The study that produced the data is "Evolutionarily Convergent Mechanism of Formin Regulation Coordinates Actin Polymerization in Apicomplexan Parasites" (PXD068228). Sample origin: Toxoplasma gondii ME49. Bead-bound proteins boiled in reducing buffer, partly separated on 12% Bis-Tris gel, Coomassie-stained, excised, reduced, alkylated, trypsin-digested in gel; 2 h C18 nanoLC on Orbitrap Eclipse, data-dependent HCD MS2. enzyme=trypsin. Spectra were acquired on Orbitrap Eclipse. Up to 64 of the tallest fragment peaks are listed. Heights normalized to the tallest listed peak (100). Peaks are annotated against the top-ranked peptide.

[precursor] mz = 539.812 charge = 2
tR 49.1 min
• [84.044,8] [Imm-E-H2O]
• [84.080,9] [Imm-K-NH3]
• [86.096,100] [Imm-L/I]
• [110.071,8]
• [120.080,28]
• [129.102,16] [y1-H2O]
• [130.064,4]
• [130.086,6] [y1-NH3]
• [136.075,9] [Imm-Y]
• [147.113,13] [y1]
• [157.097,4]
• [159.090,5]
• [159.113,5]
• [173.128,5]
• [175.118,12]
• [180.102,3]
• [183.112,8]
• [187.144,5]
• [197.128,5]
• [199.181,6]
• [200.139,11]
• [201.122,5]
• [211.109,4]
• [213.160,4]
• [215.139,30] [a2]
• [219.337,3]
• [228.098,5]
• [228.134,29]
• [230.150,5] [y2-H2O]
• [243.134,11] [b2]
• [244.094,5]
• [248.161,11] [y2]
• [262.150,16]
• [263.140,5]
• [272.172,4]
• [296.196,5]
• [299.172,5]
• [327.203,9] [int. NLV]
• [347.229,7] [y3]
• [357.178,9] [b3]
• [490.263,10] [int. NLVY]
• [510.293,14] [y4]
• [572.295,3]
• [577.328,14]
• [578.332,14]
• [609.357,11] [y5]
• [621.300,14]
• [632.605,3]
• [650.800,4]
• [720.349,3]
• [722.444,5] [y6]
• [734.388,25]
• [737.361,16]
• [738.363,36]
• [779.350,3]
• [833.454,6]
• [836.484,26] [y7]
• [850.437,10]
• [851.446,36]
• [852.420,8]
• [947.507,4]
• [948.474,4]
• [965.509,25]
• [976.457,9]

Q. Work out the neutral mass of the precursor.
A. Neutral mass = 2 × (m/z − 1.00728) = 1077.609 Da.

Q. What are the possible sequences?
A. {"IENLVYVTK": "high"}

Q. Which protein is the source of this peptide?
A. Creatinase domain-containing protein (TGME49_261600, S8GLZ3), residues 779 to 787.

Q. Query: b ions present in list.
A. b2 and b3.